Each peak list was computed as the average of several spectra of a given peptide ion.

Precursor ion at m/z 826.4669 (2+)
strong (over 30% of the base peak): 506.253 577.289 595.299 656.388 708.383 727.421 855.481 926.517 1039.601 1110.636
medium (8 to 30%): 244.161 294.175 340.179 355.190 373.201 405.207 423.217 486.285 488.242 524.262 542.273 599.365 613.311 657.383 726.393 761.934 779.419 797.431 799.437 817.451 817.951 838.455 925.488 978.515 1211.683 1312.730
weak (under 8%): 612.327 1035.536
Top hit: EPITTALAQAGLLEPK (prob. 99%)
Monoisotopic mass: 1650.9192 Da
Explained intensity: 81%
Source protein: Sulfite reductase [ferredoxin], chloroplastic (SIR, O23813)
Residues: 467-482
Order taken from the database: P2-I3, P15-K16
Peaks accounted for:
244.161	y2
340.179	b3
355.190	y3-H2O
373.201	y3
423.217	b4-H2O
486.285	y4
524.262	b5-H2O
542.273	b5
595.299	b6-H2O
599.365	y5
613.311	b6
656.388	y6
657.383	y6 13C
708.383	b7-H2O
726.393	b7
727.421	y7
761.934	y15 2+
779.419	b8-H2O
797.431	b8
817.451	prec-H2O 2+
817.951	prec-H2O 2+ 13C
838.455	y8-NH3
855.481	y8
925.488	b9
926.517	y9
978.515	b10-H2O
1035.536	b11-H2O
1039.601	y10
1110.636	y11
1211.683	y12
1312.730	y13

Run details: Organism of origin: Zea mays. Fragmentation type: CID.